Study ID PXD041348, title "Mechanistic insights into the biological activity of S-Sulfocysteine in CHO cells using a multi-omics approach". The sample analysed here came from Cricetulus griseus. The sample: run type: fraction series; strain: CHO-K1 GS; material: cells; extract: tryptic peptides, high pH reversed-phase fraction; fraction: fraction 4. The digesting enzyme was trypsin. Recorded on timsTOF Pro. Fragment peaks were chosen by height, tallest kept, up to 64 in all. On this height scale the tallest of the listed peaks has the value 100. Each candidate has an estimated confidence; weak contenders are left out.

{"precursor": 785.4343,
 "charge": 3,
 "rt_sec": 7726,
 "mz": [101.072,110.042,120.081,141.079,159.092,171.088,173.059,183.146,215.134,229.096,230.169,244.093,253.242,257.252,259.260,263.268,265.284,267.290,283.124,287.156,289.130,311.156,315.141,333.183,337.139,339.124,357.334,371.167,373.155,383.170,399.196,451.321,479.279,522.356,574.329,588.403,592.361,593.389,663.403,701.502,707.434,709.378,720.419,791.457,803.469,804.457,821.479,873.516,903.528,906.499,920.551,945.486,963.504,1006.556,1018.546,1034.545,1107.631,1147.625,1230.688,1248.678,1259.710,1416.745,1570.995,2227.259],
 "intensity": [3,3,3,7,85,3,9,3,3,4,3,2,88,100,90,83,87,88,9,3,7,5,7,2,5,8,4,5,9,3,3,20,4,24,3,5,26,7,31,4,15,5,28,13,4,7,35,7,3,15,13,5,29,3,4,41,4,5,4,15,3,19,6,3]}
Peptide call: [TMTpro]-SSLAGADGALTWVNNAAK[TMTpro] - 99%
Modifications: a TMTpro tag on the N-terminus and a TMTpro tag on K18; Monoisotopic mass: 2353.2887 Da; Explained intensity: 39%; Bonds covered: 16 of 17; Source protein: DNA topoisomerase 2 (Top2b, A0A098KXG8); Position in protein: 4-21; Taxon: Cricetulus griseus; Order not shown by the fragments: S1-S2
Fragment assignments: 159.092 imm W | 244.093 int(GAD) | 371.167 int(NNAA) | 399.196 int(VNNA) | 451.321 y1 | 479.279 b2 | 522.356 y2 | 592.361 b3 | 593.389 y3 | 663.403 b4 | 707.434 y4 | 720.419 b5 | 791.457 b6 | 804.457 y5-NH3 | 821.479 y5 | 903.528 y6-NH3 | 906.499 b7 | 920.551 y6 | 945.486 b8-H2O | 963.504 b8 | 1034.545 b9 | 1147.625 b10 | 1248.678 b11 | 1416.745 b12-H2O